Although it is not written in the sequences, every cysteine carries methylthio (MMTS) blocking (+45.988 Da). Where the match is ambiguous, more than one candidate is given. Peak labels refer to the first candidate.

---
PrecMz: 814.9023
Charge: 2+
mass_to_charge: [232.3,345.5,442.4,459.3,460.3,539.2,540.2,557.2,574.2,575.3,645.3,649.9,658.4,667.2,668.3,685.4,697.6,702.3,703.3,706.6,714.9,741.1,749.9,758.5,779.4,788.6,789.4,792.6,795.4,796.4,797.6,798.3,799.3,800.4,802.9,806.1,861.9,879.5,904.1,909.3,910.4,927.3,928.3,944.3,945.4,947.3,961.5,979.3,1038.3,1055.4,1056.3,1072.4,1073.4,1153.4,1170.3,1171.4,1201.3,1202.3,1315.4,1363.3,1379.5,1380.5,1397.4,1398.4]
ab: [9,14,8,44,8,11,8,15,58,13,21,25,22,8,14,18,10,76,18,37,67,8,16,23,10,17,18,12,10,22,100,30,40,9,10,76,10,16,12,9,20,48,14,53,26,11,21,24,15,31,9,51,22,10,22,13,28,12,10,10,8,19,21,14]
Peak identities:
- 459.3: y4
- 574.2: y5
- 645.3: y6
- 702.3: y7
- 944.3: y9
- 1072.4: y10
- 1201.3: y11
- 1315.4: y12
- 658.4: y12²⁺
- 714.9: y13²⁺
- 758.5: y14²⁺
- 557.2: b5
- 685.4: b6
- 927.3: b8
- 1055.4: b10
- 1170.3: b11
- 1397.4: b13
- 798.3: y8-H2O
- 799.3: y8-NH3
- 539.2: b5-H2O
- 667.2: b6-H2O
- 668.3: b6-NH3
- 909.3: b8-H2O
- 910.4: b8-NH3
- 1038.3: b10-NH3
- 1153.4: b11-NH3
- 1379.5: b13-H2O
- 1380.5: b13-NH3
- 806.1: precursor-H2O²⁺
- 460.3: y4+i
- 575.3: y5+i
- 703.3: y7+i
- 800.4: y8-NH3+i
- 928.3: b8+i
- 945.4: y9+i
- 1056.3: b10+i
- 1073.4: y10+i
- 1171.4: b11+i
- 1202.3: y11+i
- 1398.4: b13+i
Ranking:
1) ISLNEQQNGADNLGR: 0.99
Chemical formula: C65H109N23O26
Calculated monoisotopic mass: 1627.7914 Da
Mass error: -0.8 ppm
Intensity explained: 70%
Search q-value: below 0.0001

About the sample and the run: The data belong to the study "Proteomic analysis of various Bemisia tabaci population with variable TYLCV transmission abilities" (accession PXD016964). Material from Bemisia tabaci was analysed. Sample details: material: whole adult insects; medium: cotton seedlings. The digesting enzyme was trypsin. The experiment used LTQ Orbitrap Velos as its mass spectrometer. Fragment masses are of low resolution, good to about 0.5 m/z.